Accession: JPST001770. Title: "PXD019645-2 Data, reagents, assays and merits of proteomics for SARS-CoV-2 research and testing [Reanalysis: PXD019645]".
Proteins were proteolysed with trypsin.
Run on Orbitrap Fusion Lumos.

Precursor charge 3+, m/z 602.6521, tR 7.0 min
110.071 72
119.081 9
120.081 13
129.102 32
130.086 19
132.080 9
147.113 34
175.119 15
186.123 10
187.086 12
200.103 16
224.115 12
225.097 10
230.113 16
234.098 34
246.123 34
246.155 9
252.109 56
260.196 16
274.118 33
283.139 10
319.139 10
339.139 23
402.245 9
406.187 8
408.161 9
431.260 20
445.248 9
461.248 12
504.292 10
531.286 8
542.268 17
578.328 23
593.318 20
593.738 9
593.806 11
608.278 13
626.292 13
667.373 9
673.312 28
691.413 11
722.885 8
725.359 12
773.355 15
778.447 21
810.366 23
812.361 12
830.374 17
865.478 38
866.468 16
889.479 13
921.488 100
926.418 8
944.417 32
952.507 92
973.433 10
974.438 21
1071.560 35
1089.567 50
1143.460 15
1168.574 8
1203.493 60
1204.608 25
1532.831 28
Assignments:
110.071  Imm-H
175.119  y1
246.123  a2
274.118  b2
402.245  y4
461.248  y9^2
531.286  y5
667.373  y13^2
722.885  y14-NH3^2
921.488  y9
1532.831  y15
Peptide call: SWAQLNGKPVGHEGGLR
Certainty: very likely
Not ruled out: none in contention
Modifications: none
Chemical formula: C79H124N26O23
Monoisotopic mass: 1804.9333 Da
Matched intensity: 23%
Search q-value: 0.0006
Precursor neutral mass: 1804.934 Da
Order not fixed by the main ion series: S1-W2, A3-Q4, L5-K8, P9-H12, G14-L16